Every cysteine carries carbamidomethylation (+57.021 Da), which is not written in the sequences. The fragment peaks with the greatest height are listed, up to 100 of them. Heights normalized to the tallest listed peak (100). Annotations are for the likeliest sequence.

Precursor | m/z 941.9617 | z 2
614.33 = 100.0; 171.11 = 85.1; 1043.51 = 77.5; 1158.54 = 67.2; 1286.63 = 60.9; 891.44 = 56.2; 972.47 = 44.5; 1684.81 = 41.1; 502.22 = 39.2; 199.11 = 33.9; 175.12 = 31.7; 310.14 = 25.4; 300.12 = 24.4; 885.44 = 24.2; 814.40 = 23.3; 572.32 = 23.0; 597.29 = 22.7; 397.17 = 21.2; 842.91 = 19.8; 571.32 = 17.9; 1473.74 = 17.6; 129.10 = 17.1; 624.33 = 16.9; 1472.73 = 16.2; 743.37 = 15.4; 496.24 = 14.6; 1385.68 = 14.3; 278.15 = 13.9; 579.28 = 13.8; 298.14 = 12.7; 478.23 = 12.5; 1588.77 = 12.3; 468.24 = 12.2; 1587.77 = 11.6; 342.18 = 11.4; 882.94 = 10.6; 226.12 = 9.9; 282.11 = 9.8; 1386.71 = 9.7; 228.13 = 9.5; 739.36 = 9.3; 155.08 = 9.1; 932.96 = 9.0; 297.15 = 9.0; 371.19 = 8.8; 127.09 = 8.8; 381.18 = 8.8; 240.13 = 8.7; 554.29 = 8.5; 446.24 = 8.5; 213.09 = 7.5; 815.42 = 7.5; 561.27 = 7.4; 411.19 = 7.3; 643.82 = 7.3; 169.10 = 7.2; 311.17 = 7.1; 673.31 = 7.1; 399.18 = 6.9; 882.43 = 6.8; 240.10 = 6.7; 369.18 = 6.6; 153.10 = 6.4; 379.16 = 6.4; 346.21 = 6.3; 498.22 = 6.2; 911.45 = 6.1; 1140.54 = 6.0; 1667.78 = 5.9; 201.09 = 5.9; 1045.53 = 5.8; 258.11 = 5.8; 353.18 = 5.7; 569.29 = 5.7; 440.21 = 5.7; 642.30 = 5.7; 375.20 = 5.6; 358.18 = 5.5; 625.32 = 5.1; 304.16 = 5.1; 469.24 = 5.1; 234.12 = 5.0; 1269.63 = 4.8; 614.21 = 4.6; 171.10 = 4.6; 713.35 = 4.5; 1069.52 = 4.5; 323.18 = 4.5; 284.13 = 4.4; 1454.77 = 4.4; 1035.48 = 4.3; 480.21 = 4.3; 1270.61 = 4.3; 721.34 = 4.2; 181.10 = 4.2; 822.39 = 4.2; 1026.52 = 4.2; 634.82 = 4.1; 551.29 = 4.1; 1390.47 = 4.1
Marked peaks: 175.12 = y1; 304.16 = y2; 375.20 = y3; 446.24 = y4; 614.33 = y6; 743.37 = y7; 814.40 = y8; 885.44 = y9; 972.47 = y10; 1043.51 = y11; 1158.54 = y12; 1286.63 = y13; 643.82 = y13++; 1385.68 = y14; 1472.73 = y15; 1587.77 = y16; 1684.81 = y17; 842.91 = y17++; 891.44 = y18++; 199.11 = b2; 411.19 = b4; 498.22 = b5; 597.29 = b6; 911.45 = b9; 1069.52 = b11; 1140.54 = b12; 358.18 = y3-NH3; 478.23 = y10-NH3++; 1269.63 = y13-NH3; 634.82 = y13-H2O++; 1667.78 = y17-NH3; 882.43 = y18-H2O++; 882.94 = y18-NH3++; 181.10 = b2-H2O; 278.15 = b3-H2O; 480.21 = b5-H2O; 579.28 = b6-H2O; 822.39 = b8-H2O; 171.11 = a2; 569.29 = a6; 932.96 = p-H2O++; 169.10 = internal-PA; 201.09 = internal-AE; 213.09 = internal-PD; 240.13 = internal-PAA; 282.11 = internal-PDS-H2O; 298.14 = internal-AEP; 300.12 = internal-PDS; 310.14 = internal-PPD; 311.17 = internal-PAAA; 369.18 = internal-AAEP; 397.17 = internal-PPDS; 399.18 = internal-PDSV; 440.21 = internal-PAAAE; 496.24 = internal-PPDSV; 624.33 = internal-PPDSVK; 1473.74 = y15 13C; 1588.77 = y16 13C
Candidates:
* TPPDSVKDASAAEPAAAER, 99%
Chemical formula: C78H127N23O31
Monoisotopic mass: 1881.9068 Da
Measured neutral mass: 1881.909 Da

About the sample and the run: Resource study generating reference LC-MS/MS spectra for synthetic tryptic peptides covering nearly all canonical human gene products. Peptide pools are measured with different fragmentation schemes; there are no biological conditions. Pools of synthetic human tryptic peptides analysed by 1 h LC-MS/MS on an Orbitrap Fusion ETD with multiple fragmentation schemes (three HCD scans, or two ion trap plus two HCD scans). Conditions of this sample: run type: standard. For these spectra the fragmentation method was HCD. Sample: chemically synthesised peptides.